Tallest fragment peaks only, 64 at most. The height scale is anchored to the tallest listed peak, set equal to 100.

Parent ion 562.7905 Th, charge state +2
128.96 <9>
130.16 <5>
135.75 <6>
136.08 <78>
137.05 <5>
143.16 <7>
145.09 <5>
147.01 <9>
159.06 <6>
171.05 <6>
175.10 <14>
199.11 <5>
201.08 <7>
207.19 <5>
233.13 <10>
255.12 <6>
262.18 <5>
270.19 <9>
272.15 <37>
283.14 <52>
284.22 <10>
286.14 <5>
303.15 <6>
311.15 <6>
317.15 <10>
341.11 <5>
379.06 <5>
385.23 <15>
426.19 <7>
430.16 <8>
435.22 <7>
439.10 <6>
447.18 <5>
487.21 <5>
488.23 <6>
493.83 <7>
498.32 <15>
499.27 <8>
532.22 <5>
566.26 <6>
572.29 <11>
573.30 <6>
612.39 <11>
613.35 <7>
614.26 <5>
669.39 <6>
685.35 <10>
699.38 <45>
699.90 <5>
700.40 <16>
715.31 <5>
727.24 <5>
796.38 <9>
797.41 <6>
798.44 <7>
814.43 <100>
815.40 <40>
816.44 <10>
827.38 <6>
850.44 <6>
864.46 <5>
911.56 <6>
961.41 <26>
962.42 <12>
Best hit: YFDSNLLPR [secure]
Monoisotopic mass: 1123.5662 Da
Precursor mass error: +0.2 ppm
Intensity explained: 49%
Backbone bonds with an ion: 8 of 8
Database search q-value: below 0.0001
Source protein: Na-Ca exchanger/integrin-beta4 (Tery_4754, Q10VL5)
Location: 3161-3169
Interpreted peaks: 175.10: y1+, 255.12: y2-NH3+, 272.15: y2+, 283.14: a2+, 311.15: b2+, 385.23: y3+, 426.19: b3+, 498.32: y4+, 612.39: y5+, 699.38: y6+, 796.38: y7-H2O+, 814.43: y7+, 815.40: y7+ isotope, 961.41: y8+, 962.42: y8+ isotope

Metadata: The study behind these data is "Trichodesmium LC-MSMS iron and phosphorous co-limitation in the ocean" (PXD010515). organism=Trichodesmium erythraeum IMS101. Sample details: strain: IMS101. The digestion used trypsin. The spectra were recorded on Orbitrap Fusion. Expect fragment mass errors of up to 0.5 m/z.